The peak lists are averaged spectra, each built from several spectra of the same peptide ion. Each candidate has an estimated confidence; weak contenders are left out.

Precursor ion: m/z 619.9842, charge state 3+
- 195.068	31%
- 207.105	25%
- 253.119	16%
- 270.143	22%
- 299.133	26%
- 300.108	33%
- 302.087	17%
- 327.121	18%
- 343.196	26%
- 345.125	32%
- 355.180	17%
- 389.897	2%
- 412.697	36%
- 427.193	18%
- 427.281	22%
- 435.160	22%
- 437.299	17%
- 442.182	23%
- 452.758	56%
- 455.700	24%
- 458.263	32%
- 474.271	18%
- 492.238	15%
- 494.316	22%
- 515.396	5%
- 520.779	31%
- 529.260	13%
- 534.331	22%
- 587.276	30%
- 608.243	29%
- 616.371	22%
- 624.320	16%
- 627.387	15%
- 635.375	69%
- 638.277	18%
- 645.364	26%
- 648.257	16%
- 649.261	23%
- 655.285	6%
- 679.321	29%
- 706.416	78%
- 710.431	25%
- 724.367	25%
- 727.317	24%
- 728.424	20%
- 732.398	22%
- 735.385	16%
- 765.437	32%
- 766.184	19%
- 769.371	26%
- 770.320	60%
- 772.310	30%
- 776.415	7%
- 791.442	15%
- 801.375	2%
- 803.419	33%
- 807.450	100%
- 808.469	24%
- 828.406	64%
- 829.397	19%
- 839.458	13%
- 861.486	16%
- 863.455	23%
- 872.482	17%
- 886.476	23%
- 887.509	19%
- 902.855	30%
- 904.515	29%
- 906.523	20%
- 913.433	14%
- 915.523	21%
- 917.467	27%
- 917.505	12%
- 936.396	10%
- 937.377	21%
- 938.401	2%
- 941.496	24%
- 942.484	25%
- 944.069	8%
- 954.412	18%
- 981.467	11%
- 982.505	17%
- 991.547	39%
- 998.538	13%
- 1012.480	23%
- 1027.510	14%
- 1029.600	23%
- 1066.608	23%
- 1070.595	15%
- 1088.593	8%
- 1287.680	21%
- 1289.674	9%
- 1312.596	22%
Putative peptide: YYVQTDPSPTATIVFR (99%)
Modified residues: none; Chemical formula: C86H128N20O26; Matched intensity: 32%; Residues the ladder does not order: V3-T5, I13-R16
Annotation:
  807.450 y7
  706.416 y6
  635.375 y5
  770.320 b6
  452.758 y8++
  991.547 y9
  904.515 y8
  299.133 a2
  886.476 y8-H2O
  442.182 int(QTDP)
  270.143 int(PTA)
  534.331 y4
  937.377 b8-NH3
  887.509 y8-NH3
  327.121 b2
  638.277 b5-NH3
  954.412 b8
  1070.595 y10-H2O
  492.238 int(YVQT)
  936.396 b8-H2O
  1088.593 y10
  655.285 b5

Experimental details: The biological material was derived from Zea mays. MS/MS fragmentation: CID.